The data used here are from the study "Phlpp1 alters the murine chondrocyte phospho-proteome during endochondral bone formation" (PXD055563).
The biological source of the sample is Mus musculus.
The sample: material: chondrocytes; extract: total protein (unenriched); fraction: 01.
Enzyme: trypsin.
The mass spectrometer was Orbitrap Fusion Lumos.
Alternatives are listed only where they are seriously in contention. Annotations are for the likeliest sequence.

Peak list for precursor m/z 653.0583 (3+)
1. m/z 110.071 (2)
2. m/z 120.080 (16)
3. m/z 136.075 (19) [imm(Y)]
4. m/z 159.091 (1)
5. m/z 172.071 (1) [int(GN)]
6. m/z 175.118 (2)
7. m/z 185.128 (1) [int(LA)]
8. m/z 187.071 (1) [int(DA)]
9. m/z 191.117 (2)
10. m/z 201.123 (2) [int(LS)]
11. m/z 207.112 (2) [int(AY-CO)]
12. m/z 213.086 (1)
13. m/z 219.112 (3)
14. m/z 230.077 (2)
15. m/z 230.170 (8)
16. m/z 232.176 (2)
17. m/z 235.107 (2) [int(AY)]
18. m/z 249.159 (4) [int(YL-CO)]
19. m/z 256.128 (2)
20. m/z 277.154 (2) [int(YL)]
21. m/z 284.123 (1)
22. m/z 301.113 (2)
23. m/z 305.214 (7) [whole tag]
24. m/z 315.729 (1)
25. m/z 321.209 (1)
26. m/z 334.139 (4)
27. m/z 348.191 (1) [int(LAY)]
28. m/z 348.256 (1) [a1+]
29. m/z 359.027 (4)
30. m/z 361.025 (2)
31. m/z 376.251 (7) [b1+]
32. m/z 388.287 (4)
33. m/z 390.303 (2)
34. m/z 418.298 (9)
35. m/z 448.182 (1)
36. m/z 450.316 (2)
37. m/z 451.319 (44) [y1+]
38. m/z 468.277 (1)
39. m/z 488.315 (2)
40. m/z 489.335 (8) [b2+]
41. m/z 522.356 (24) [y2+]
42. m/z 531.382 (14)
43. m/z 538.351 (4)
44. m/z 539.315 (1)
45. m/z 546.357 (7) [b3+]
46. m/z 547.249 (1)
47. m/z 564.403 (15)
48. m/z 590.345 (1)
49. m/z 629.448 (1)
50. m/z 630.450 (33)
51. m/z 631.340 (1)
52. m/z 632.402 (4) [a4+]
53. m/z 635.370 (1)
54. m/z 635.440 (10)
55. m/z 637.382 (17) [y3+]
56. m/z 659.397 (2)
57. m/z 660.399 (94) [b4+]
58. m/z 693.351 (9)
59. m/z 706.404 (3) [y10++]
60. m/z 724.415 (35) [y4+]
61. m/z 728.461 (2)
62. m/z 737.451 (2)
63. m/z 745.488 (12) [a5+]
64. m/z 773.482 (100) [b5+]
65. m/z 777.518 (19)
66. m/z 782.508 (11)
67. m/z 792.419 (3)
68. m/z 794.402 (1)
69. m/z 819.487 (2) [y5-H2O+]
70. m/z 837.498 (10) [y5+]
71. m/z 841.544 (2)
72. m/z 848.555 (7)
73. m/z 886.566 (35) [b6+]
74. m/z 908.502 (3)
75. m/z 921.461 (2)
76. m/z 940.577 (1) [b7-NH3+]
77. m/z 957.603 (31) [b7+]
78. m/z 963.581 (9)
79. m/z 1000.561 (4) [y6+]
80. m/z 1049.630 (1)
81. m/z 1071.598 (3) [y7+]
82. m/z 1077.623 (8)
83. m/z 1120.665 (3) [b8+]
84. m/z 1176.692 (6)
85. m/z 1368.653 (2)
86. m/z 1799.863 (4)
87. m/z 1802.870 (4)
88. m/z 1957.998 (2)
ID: (+304.21)-ALGNILAYLSDAK(+304.21)
Posterior probability: 0.99
Modified residues: a TMTpro tag on the N-terminus and a TMTpro tag on K13
Formula: C77[13C]14H151N17[15N]4O25
Calculated mass: 1956.1541 Da
Share of listed intensity explained: 65%
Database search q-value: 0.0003
Protein: Paladin (Pald1, P70261)
Residues: 527-539
Observed mass: 1956.153 Da
Stretches of unproven order: none